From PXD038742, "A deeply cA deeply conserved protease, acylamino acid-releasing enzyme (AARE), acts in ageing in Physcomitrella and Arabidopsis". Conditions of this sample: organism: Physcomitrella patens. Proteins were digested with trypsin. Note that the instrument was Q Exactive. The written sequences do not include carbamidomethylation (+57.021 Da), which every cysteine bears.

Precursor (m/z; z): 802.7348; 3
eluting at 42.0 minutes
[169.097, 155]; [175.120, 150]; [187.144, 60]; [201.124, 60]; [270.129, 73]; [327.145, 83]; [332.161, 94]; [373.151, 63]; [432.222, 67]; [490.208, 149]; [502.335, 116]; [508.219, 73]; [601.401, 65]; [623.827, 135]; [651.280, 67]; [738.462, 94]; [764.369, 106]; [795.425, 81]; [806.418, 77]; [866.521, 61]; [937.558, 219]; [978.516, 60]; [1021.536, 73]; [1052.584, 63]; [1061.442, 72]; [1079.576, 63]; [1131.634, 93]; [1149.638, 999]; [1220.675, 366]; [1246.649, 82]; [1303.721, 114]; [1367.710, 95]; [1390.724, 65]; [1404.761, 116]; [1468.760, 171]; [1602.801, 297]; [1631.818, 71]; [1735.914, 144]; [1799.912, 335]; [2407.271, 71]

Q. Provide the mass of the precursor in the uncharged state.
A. Evaluating 3 × (m/z − 1.00728) gives 2405.183 Da.

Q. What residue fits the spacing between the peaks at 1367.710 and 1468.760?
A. Spacing 101.050 -> threonine (T), residue mass 101.048.

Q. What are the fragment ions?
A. y10 at 1149.638 | y11 at 1220.675 | y16 at 1799.912 | y8 at 937.558 | y13 at 1468.760 | int PA at 169.097 | y1 at 175.120 | b4-H2O at 490.208 | y16-CH4SO at 1735.914 | y4 at 502.335 | y13-CH4SO at 1404.761 | y12 at 1367.710 | int PAY at 332.161 | y6 at 738.462 | y10-H2O at 1131.634 | b4 at 508.219 | y14 at 1631.818 | int PAYTM[+15.9949]A at 651.280 | y5 at 601.401 | y9 at 1052.584 | y7 at 866.521 | int TV at 201.124

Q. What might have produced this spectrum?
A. YGWTVPAYTM[+15.9949]APDAQHVTLLR
Conf.: almost certain

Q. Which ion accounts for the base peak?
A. The identity of the m/z 1149.638 peak is y10: the last 10 residues (PDAQHVTLLR), charge 1+.